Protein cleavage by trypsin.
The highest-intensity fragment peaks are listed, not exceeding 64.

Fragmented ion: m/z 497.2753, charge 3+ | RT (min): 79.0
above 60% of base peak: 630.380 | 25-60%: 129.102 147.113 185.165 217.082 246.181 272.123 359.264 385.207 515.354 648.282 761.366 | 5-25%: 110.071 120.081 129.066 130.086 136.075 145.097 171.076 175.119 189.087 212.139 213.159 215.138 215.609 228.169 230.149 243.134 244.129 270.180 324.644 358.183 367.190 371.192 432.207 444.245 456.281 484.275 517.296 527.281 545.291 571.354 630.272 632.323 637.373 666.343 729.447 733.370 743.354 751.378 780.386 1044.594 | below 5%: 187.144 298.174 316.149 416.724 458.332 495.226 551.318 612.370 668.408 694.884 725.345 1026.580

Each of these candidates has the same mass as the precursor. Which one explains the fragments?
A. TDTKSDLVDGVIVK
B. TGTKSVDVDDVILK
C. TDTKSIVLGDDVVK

Pick A, TDTKSDLVDGVIVK. Matched b and y ions per candidate: 14 for A, 3 for B and 7 for C.

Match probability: 99%
Labelled peaks: 147.113 (y1 +K) | 246.181 (y2 +V) | 359.264 (y3 +I) | 458.332 (y4 +V) | 515.354 (y5 +G) | 630.380 (y6 +D) | 729.447 (y7 +V) | 1044.594 (y10 +SDL) | 637.373 (y12++ +TK) | 694.884 (y13++ +D) | 217.082 (b2 +TD) | 648.282 (b6) | 324.644 (b6++) | 761.366 (b7 +L) | 129.102 (y1-H2O) | 130.086 (y1-NH3) | 228.169 (y2-H2O) | 612.370 (y6-H2O) | 1026.580 (y10-H2O) | 630.272 (b6-H2O) | 743.354 (b7-H2O) | 189.087 (a2) | 733.370 (a7) | 185.165 (internal LV-CO) | 212.139 (internal TK-H2O) | 213.159 (internal LV) | 230.149 (internal TK) | 270.180 (internal GVI) | 272.123 (internal VDG) | 316.149 (internal SDL) | 371.192 (internal VDGV) | 385.207 (internal LVDG) | 432.207 (internal DTKS) | 444.245 (internal KSDL)